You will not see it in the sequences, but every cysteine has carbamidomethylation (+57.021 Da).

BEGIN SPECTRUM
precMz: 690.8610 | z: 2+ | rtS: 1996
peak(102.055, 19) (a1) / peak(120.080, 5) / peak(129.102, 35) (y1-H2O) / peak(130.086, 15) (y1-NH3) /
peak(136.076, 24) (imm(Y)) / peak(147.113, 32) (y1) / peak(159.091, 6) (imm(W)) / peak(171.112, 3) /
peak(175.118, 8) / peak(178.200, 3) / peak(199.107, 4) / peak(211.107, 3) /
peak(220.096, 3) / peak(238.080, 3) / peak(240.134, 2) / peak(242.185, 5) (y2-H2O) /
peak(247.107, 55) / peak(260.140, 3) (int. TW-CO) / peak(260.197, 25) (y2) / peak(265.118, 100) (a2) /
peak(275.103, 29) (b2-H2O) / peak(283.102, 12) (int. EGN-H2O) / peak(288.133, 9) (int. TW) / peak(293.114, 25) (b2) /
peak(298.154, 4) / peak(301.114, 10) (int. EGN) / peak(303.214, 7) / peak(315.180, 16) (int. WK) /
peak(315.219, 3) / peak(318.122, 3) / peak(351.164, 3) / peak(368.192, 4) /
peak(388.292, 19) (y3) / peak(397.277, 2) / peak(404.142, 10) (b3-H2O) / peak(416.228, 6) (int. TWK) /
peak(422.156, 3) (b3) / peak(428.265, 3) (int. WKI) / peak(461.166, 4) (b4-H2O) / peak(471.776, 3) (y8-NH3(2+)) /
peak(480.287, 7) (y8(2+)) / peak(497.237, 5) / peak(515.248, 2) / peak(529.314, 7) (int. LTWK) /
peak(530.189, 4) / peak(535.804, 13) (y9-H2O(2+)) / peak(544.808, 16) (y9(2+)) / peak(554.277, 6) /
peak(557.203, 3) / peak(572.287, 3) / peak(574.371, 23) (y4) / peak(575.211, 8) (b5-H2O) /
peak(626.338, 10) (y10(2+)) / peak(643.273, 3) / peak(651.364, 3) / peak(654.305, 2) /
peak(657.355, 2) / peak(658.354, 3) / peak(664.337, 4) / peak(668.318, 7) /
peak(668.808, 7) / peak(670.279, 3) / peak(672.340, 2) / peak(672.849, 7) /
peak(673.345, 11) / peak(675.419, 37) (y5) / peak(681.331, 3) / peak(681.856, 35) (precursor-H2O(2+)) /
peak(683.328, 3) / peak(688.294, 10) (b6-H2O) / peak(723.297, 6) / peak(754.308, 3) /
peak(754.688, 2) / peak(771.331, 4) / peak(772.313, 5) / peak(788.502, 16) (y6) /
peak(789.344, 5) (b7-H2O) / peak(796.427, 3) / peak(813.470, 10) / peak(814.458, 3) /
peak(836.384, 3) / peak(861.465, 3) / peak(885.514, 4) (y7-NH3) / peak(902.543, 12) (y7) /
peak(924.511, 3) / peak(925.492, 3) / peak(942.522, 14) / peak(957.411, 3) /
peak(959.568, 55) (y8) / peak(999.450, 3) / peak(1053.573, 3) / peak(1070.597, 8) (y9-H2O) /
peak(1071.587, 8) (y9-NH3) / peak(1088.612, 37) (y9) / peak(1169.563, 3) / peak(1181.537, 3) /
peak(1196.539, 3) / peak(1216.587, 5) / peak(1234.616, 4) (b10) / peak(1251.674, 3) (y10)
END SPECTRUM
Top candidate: EYEGNLTWKIK (prob. 99%)
Modified residues: none
Theoretical neutral mass: 1379.7085 Da
Precursor mass error: -0.8 ppm
Explained intensity: 72%

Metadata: Recorded for this sample: run type: standard. The experiment used HCD for fragmentation. Material: synthetic peptides.